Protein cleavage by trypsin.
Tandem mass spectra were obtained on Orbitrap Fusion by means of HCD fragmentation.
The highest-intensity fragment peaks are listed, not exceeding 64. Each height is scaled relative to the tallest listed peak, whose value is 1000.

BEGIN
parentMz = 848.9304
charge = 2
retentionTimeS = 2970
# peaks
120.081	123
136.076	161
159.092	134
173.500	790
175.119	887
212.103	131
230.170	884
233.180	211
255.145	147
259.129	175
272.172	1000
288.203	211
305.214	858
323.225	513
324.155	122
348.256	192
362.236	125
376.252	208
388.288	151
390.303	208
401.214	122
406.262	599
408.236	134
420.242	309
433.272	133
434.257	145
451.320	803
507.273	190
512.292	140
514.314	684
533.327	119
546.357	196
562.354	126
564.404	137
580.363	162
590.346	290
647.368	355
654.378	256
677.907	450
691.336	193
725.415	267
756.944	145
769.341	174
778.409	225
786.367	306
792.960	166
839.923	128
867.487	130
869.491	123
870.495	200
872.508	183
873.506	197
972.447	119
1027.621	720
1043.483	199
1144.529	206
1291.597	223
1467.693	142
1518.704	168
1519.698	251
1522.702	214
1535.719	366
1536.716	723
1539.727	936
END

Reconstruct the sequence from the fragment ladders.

The precursor ion (m/z 848.9304, charge 2+) has a neutral mass of 1695.846 Da.

For the y series, read from the C-terminus and start from water plus a proton (19.018):
y1 175.119: +156.101 = R
y2 288.203: +113.084 = L/I
y4 512.292: +224.089 = possibly H + S
y6 786.367: +274.075 = possibly C(+57.02) + N
y7 972.447: +186.080 = W
y8 1043.483: +71.036 = A
y9 1144.529: +101.046 = T
y10 1291.597: +147.068 = F
Gap from the last y ion to MH+: 405.26 = T with the terminal +304.21

b series, reading in from the N-terminus, initial value a proton (1.007):
b1 406.262: +405.255 = T with the terminal +304.21
b3 654.378: +248.116 = possibly F + T
b4 725.415: +71.037 = A

Reading, N- to C-terminus: [TMTpro]-TFTAW[274.075 Da][224.089 Da]LR (unresolved stretches are given as masses). Any L could be I.

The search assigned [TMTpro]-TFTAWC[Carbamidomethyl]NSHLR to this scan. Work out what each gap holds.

274.075 = C[Carbamidomethyl]N (calculated 274.074)
224.089 = SH (calculated 224.091)
Calculated mass 1695.848 Da; observed 1695.846 Da.

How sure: 99%
What each peak is: y_1 175.119; y_2 288.203; y_4 512.292; y_6 786.367; y_7 972.447; y_8 1043.483; y_9 1144.529; y_10 1291.597; b_1 406.262; b_3 654.378; b_4 725.415; y_3-NH3 408.236; y_6-NH3 769.341; precursor-H2O^2+ 839.923; immonium F 120.081; immonium W 159.092; whole tag 305.214
Probable co-eluting peptide: [TMTpro]-LGGDMAPNVDEDPPK[TMTpro]PER, charge 3, m/z 849.11; its peaks: y_3 401.214; b_4 647.368; b_5 778.409; y_6 1027.621; b_12 1518.704